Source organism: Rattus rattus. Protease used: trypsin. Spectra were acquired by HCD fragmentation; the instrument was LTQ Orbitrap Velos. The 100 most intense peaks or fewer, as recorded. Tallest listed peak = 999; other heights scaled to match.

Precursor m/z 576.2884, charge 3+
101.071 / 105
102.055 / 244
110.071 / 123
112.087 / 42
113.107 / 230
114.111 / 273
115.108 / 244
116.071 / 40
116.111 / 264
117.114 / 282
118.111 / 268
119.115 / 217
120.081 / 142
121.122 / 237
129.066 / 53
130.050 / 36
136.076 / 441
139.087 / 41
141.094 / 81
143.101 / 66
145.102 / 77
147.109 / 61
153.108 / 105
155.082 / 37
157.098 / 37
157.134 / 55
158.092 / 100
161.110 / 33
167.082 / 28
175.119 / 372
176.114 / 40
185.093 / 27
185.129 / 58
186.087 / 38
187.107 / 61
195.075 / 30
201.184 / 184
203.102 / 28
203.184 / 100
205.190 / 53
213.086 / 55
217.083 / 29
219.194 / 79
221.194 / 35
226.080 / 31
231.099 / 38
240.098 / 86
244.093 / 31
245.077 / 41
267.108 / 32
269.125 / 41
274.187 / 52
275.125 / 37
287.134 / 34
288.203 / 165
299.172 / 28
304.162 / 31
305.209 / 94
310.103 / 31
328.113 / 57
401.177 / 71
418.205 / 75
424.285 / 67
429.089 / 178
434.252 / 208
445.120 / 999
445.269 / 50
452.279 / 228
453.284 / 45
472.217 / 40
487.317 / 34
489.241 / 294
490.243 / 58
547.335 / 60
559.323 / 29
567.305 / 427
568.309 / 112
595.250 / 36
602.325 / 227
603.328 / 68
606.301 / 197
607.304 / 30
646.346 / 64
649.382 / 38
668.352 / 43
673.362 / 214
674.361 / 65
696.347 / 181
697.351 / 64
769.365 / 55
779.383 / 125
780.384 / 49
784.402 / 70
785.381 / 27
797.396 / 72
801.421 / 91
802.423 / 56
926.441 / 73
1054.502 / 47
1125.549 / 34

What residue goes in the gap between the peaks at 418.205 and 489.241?
Measured gap 71.036 versus residue mass 71.037: a match to alanine (A).

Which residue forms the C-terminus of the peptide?
R (arginine).

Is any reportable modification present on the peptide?
Yes. What should be reported: an iTRAQ 8-plex tag on the N-terminus.

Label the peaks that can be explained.
y1 at 175.119 | y2 at 304.162 | y3 at 418.205 | y4 at 489.241 | y5 at 602.325 | y6 at 673.362 | y7 at 801.421 | b1 at 452.279 | b2 at 567.305 | b3 at 696.347 | b4 at 797.396 | b5 at 926.441 | b6 at 1054.502 | y1-NH3 at 158.092 | y2-NH3 at 287.134 | y3-NH3 at 401.177 | y4-NH3 at 472.217 | y7-NH3 at 784.402 | b4-H2O at 779.383 | a1 at 424.285 | a3 at 668.352 | int LAN at 299.172 | immonium Q at 101.071 | immonium E at 102.055 | immonium R-NH3 at 112.087 | whole tag at 305.209 | reporter ion at 113.107 | reporter ion at 114.111 | reporter ion at 115.108 | reporter ion at 116.111 | reporter ion at 117.114 | reporter ion at 118.111 | reporter ion at 119.115 | reporter ion at 121.122 | b1 M+1 at 453.284 | y4 M+1 at 490.243 | b2 M+1 at 568.309 | y5 M+1 at 603.328 | y6 M+1 at 674.361 | b3 M+1 at 697.351 | b4-H2O M+1 at 780.384 | y7 M+1 at 802.423

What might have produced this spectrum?
[+304.2054]-FDETEQALANER
Match confidence: firm, 99%

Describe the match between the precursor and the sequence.
Calculation gives m/z 576.2898, hence an error of -2.5 ppm.

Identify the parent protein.
Probable ATP-dependent RNA helicase DDX46 (Ddx46, Q62780, Rattus norvegicus), residues 780 to 791.

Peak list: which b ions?
b1, b2, b3, b4, b5 and b6.

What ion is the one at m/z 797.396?
The m/z 797.396 peak is b4, meaning the first 4 residues (FDET), charge 1+.